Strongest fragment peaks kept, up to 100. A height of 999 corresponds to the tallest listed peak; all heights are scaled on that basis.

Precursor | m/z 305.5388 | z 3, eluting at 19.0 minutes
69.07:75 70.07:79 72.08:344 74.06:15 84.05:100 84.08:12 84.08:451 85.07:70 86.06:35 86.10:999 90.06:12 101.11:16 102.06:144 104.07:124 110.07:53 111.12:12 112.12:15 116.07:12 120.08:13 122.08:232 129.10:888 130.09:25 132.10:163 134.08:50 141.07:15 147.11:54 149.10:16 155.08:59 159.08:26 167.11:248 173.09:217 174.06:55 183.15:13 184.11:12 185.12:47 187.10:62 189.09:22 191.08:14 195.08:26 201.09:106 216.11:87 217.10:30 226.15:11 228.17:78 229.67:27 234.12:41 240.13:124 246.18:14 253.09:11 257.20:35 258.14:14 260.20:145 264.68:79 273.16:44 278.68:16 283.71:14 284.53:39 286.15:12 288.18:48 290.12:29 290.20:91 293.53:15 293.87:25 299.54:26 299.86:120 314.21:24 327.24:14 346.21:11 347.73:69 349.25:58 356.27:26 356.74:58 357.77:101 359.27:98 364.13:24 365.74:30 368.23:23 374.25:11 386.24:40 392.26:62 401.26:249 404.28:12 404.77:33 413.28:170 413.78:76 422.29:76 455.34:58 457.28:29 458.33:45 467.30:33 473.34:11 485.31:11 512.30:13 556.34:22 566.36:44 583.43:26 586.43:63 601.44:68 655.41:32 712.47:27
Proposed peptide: AEKKVVIK, probability 0.55 / AEKKVVKI, probability 0.35
Annotation (best match):
| m/z | ion |
|---|---|
| 86.10 | imm. L/I |
| 129.10 | y1-H2O |
| 84.08 | imm. K-NH3 |
| 72.08 | imm. V |
| 173.09 | a2 |
| 413.28 | y7-H2O^2 |
| 260.20 | y2 |
| 102.06 | imm. E |
| 299.86 | parent-NH3^3 |
| 201.09 | b2 |
| 357.77 | y6^2 |
| 84.05 | imm. E-H2O |
| 359.27 | y3 |
| 422.29 | y7^2 |
| 586.43 | y5 |
| 455.34 | int(KKVV) |
| 349.25 | y6-NH3^2 |
| 147.11 | y1 |
| 458.33 | y4 |
| 386.24 | int(EKK) |
| 655.41 | b6 |
| 457.28 | b4 |
| 229.67 | y4^2 |
| 299.54 | parent-H2O^3 |
| 356.27 | int(KKV) |
| 130.09 | y1-NH3 |
| 368.23 | int(EKK-H2O) |
| 556.34 | b5 |
| 101.11 | imm. K |
| 278.68 | b5^2 |
| 74.06 | y1^2 |
| 327.24 | int(KVV) |
| 485.31 | int(EKKV) |

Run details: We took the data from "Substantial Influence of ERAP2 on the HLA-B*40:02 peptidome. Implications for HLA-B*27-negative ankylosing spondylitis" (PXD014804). The sample was prepared from Homo sapiens. Recorded for this sample: strain: HMy2.C1R transfected with HLA-B*40:02; material: B lymphoblastoid cells; extract: HLA class I-bound peptides (W6/32 immunoaffinity, acid elution). The samples were not digested with a protease. Measured on Q Exactive (HCD).